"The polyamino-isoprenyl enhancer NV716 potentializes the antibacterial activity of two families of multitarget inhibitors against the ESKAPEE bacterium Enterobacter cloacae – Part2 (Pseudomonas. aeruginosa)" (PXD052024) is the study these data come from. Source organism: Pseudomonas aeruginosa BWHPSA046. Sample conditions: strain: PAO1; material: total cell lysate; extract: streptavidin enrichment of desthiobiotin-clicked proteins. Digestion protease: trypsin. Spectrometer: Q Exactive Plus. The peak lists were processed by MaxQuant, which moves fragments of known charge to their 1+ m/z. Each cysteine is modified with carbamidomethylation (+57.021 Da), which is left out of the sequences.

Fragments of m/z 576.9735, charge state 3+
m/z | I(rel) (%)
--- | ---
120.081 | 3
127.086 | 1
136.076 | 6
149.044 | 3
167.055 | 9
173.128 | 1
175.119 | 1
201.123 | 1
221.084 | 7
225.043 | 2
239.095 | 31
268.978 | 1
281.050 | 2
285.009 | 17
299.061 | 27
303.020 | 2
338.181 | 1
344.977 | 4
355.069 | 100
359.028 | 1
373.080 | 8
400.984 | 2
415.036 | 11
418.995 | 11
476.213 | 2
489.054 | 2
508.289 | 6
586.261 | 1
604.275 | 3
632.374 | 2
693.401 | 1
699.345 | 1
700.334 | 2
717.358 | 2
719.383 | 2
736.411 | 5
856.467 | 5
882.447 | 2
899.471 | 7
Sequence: QAEFQILYGK[+43.0058]GIYR (confidence 40%) or something unlisted (confidence 60%)
Peak labels: y7 at 899.471, y4 at 508.289, Y immonium at 136.076, y6 at 736.411, b5 at 604.275, F immonium at 120.081, y6-NH3 at 719.383, y7-NH3 at 882.447, b6 at 717.358, b6-NH3 at 700.334, b4 at 476.213, b5-H2O at 586.261, b6-H2O at 699.345, y2 at 338.181, y1 at 175.119